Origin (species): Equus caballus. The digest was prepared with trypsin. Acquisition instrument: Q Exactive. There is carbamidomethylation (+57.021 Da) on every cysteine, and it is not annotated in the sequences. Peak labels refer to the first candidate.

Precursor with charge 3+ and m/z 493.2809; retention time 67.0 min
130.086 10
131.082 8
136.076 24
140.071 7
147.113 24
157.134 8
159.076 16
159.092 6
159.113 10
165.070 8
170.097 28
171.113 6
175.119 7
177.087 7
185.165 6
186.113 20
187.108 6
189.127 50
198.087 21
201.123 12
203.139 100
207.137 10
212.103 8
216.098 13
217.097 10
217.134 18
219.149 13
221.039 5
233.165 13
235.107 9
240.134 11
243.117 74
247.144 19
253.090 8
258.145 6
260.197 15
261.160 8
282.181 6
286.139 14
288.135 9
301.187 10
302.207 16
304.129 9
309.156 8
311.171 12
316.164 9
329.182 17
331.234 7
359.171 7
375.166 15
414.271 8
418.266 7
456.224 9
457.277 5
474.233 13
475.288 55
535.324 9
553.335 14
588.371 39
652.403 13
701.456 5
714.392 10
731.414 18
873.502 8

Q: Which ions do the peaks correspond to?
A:
147.11	y1 +K
260.20	y2 +I
331.23	y3 +A
418.27	y4 +S
475.29	y5 +G
588.37	y6 +L
701.46	y7 +I
873.50	y9 +GD
159.08	b2 +AS
130.09	y1-17
201.12	y4-17^2+
457.28	y5-18
288.14	b3-18
375.17	b4-18
474.23	b5-18
131.08	a2
198.09	int GSA-18
216.10	int GSA
240.13	int LGS-18
258.15	int LGS
286.14	int LGD
329.18	int LGSA

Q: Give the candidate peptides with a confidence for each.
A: ASFSVLGDILGSAIK
Certainty: 0.99

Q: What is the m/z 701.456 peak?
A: It is y7 at m/z 701.456: the last 7 residues (ILGSAIK), charge 1+.